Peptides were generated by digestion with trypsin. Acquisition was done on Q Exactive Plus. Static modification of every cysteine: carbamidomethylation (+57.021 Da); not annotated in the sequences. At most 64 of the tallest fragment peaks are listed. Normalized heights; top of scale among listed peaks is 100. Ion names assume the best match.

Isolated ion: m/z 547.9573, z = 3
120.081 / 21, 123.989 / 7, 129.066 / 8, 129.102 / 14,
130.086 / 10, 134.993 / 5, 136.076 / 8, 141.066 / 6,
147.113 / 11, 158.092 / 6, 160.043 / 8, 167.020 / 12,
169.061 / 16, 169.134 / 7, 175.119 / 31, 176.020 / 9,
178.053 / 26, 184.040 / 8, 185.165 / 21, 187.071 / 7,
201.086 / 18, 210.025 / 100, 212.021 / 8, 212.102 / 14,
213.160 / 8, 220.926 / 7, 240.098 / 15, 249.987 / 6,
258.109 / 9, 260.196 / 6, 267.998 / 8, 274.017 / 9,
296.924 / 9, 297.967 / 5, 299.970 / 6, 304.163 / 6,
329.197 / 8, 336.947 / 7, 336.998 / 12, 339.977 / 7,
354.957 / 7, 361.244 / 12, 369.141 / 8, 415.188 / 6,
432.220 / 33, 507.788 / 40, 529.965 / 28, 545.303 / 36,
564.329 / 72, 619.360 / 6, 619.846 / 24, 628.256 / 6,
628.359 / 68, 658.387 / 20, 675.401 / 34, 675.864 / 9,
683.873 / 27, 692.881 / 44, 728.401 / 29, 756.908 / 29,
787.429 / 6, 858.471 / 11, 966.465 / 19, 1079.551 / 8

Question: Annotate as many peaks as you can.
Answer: 175.12 [y1]; 304.16 [y2]; 432.22 [y3]; 545.30 [y4]; 658.39 [y5]; 787.43 [y6]; 858.47 [y7]; 507.79 [y8^2]; 564.33 [y9^2]; 628.36 [y10^2]; 692.88 [y11^2]; 728.40 [y12^2]; 756.91 [y13^2]; 187.07 [b2]; 258.11 [b3]; 158.09 [y1-NH3]; 619.85 [y10-NH3^2]; 683.87 [y11-H2O^2]; 169.06 [b2-H2O]; 240.10 [b3-H2O]; 369.14 [b4-H2O]; 966.47 [b9-H2O]; 1079.55 [b10-H2O]; 129.07 [GA internal]; 201.09 [AE internal]

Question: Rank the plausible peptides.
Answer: EGAEQLRAELLQER
Estimated confidence: confident, 99%
Close rivals: none

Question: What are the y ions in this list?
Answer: y1, y2, y3, y4, y5, y6, y7, y8, y9, y10, y11, y12 and y13.

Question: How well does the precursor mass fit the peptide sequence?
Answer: Against the calculated m/z of 547.9567, the error is +1.1 ppm.

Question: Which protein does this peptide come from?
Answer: NEDD4-binding protein 3 (N4bp3, Q8C7U1), residues 456 to 469.